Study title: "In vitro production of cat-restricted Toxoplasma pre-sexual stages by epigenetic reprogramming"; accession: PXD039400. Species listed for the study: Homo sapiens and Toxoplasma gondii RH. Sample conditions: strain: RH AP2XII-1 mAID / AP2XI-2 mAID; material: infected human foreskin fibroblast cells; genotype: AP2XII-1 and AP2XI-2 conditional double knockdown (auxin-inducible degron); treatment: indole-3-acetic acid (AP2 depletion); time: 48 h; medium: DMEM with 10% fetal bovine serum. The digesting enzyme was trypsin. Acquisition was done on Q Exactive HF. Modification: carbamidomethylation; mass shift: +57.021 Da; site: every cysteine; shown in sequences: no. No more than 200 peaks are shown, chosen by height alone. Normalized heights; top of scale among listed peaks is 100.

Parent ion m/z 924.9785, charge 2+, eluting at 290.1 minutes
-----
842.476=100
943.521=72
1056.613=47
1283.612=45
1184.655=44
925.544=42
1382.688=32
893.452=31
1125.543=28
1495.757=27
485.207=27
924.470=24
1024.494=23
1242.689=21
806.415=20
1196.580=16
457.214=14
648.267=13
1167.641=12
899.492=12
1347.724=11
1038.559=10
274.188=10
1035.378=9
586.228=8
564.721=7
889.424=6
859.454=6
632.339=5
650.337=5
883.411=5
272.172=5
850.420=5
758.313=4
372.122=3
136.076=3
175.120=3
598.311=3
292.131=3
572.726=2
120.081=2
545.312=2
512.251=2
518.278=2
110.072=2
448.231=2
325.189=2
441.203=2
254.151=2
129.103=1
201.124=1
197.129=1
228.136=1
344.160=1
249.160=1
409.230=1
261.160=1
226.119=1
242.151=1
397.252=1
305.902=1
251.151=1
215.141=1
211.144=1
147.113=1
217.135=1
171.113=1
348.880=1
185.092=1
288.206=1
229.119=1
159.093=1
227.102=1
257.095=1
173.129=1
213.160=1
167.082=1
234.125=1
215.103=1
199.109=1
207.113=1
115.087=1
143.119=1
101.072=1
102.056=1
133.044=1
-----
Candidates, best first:
* CLDLYQLTPISGVDVR (near certain, 99%)
Modified residues: only the fixed ones
Monoisotopic mass: 1847.9451 Da
Backbone bonds with an ion: 9 of 15
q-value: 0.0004
Fragment annotation: 175.120 -> y1+, 274.188 -> y2+, 545.312 -> y5+, 632.339 -> y6+, 842.476 -> y8+, 943.521 -> y9+, 1056.613 -> y10+, 1184.655 -> y11+, 1347.724 -> y12+, 1167.641 -> y11-NH3+, 889.424 -> b7-NH3+, 133.044 -> a1+, 171.113 -> TP-CO internal, 173.129 -> IS-CO internal, 197.129 -> LT-H2O internal, 199.109 -> TP internal, 201.124 -> IS internal, 211.144 -> PI internal, 215.103 -> VD internal, 215.141 -> LT internal, 229.119 -> LD internal, 242.151 -> QL internal, 292.131 -> YQ internal, 101.072 -> imm. Q, 136.076 -> imm. Y